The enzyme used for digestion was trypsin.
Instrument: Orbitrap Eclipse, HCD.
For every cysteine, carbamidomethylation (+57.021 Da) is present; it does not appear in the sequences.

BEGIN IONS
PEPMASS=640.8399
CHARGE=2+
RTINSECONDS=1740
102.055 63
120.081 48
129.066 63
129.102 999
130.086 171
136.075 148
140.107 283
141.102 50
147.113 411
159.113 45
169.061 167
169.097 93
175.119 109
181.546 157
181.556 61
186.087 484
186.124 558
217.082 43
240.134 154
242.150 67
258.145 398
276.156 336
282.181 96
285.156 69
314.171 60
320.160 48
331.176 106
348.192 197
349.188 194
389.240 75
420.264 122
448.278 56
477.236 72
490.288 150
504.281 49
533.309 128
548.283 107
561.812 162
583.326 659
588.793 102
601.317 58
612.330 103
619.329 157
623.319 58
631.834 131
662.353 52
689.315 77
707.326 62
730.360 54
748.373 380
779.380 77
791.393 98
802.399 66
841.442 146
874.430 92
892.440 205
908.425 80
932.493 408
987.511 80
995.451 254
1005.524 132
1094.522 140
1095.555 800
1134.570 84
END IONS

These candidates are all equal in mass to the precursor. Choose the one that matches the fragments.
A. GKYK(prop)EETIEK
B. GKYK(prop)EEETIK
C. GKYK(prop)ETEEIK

Option A.

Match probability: 0.90
Peak annotations:
m/z 102.055: Imm-E
m/z 129.102: y1-H2O
m/z 130.086: y1-NH3
m/z 136.075: Imm-Y
m/z 147.113: y1
m/z 169.097: b2-NH3
m/z 186.124: b2
m/z 258.145: y2-H2O
m/z 276.156: y2
m/z 314.171: internal K(prop)E
m/z 331.176: b3-H2O
m/z 348.192: internal YK(prop)
m/z 349.188: b3
m/z 389.240: y3
m/z 477.236: internal YK(prop)E
m/z 490.288: y4
m/z 533.309: b4
m/z 548.283: y8^2
m/z 601.317: y5-H2O
m/z 612.330: y9^2
m/z 619.329: y5
m/z 631.834: precursor-H2O^2
m/z 662.353: b5
m/z 730.360: y6-H2O
m/z 748.373: y6
m/z 791.393: b6
m/z 874.430: b7-H2O
m/z 892.440: b7
m/z 932.493: y7
m/z 987.511: b8-H2O
m/z 1005.524: b8
m/z 1095.555: y8
m/z 1134.570: b9